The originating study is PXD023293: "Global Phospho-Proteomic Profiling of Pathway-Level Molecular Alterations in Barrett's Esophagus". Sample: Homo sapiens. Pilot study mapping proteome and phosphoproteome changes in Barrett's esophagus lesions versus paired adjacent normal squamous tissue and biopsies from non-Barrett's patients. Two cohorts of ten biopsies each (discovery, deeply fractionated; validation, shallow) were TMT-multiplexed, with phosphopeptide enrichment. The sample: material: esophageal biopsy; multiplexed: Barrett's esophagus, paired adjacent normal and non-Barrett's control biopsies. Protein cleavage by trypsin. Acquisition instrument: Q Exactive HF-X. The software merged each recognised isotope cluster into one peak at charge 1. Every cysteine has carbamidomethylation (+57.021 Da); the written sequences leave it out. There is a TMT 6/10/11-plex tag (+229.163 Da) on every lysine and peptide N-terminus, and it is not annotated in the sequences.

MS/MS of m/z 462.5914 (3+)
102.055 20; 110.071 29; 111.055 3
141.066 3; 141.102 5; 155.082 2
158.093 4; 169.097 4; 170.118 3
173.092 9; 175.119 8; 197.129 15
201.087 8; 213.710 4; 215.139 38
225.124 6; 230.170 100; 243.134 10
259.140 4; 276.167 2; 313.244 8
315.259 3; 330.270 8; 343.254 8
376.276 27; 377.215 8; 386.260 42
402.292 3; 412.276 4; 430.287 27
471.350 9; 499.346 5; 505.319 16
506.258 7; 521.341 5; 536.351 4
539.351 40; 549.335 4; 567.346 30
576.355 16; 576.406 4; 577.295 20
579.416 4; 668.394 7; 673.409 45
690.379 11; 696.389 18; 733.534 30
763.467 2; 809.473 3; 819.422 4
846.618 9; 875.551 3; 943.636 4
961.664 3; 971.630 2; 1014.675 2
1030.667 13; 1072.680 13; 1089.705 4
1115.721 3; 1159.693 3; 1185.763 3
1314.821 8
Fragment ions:
ion	m/z
y1	175.12
y2	276.17
y3	377.22
y4	506.26
y5	577.30
y6	690.38
y7	819.42
b1	343.25
b2	430.29
b3	567.35
b4	696.39
b5	809.47
y1-NH3	158.09
y2-NH3	259.14
b2-H2O	412.28
b3-H2O	549.34
a1	315.26
a2	402.29
a3	539.35
a4	668.39
E immonium	102.06
H immonium	110.07
intact tag	230.17
Putative IDs:
1) LSHELAETTR | 99%
Molecular formula: C56[13C]4H101N16[15N]O20
Calculated monoisotopic mass: 1384.7513 Da
Error: +0.7 ppm
Matched intensity: 47%
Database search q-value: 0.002
Species: Homo sapiens
Neutral mass: 1384.752 Da